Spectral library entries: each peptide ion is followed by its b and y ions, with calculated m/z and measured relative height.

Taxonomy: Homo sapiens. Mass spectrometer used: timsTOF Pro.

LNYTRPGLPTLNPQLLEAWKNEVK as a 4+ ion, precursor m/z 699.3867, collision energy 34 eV
246.18 100 y2
375.22 60 y3
489.27 54 y4
492.25 17 b4
502.26 78 y8^2
557.31 85 b10^2
617.36 25 y5
670.87 47 b12^2
727.90 74 y12^2
745.40 30 b6
783.43 52 b14^2
784.93 20 y13^2
802.42 50 b7
803.44 40 y6
841.47 35 y14^2
874.48 14 y7
915.50 37 b8
940.52 62 y16^2
1003.52 21 y8
1113.61 43 b10
1210.66 29 b21^2
1229.69 35 y10

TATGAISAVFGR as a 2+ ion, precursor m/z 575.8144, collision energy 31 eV
232.14 12 y2
274.14 14 b3
331.16 32 b4
379.21 21 y3
402.20 35 b5
478.28 18 y4
515.28 15 b6
549.31 43 y5
636.35 100 y6
749.43 46 y7
820.47 20 y8
877.49 31 y9
978.54 17 y10
1049.57 8 y11

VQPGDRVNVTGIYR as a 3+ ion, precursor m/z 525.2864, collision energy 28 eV
338.18 22 y2
451.27 11 y3
508.29 13 y4
539.31 12 y9^2
596.83 31 y10^2
609.34 8 y5
625.34 17 y11^2
673.86 100 y12^2
708.40 11 y6
737.89 10 y13^2
822.45 11 y7
921.52 9 y8